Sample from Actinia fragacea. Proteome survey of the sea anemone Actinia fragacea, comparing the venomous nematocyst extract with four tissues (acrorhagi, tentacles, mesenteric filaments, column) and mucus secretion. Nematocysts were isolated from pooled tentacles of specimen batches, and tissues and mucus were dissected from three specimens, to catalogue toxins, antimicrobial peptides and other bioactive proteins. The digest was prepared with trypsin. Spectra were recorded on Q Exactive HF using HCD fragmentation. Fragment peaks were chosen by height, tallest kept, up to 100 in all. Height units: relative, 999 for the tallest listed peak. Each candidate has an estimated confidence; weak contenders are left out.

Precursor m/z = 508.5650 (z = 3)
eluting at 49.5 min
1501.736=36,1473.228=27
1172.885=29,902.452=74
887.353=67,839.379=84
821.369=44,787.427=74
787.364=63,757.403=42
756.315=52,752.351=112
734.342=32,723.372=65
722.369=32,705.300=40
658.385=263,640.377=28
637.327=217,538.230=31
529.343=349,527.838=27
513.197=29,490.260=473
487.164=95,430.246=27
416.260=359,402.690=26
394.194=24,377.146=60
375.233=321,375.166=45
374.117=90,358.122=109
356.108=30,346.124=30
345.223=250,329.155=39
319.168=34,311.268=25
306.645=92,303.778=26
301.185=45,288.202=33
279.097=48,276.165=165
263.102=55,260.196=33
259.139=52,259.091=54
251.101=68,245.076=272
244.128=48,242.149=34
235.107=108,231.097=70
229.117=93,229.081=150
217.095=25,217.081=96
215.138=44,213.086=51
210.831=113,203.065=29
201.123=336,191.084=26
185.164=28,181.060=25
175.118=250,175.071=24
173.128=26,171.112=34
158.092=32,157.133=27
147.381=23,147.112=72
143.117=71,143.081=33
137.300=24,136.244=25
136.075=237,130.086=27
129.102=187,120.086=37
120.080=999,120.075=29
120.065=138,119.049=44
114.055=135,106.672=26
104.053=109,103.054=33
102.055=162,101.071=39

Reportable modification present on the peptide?
No reportable modification.

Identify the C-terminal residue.
R (arginine).

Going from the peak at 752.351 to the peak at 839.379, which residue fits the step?
The spacing of 87.028 matches serine (S), whose residue mass is 87.032.

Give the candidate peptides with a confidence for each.
  MKDYFSDFDVTR | firm

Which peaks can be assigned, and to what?
104.05,imm(M)
120.08,imm(F)
136.08,imm(Y)
158.09,y1-NH3+
175.12,y1+
259.14,y2-NH3+
276.17,y2+
319.17,y5++
375.17,b3+
375.23,y3+
490.26,y4+
513.20,int DYFS
538.23,b4+
637.33,y5+
734.34,y6-H2O+
752.35,y6+
821.37,y7-H2O+
839.38,y7+
887.35,b7+

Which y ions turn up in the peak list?
y1, y2, y3, y4, y5, y6 and y7.

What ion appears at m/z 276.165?
The peak at m/z 276.165 is assigned to y2+, which represents the last 2 residues (TR), charge 1+.

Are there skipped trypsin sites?
The enzyme failed to cut after K2, giving a count of 1.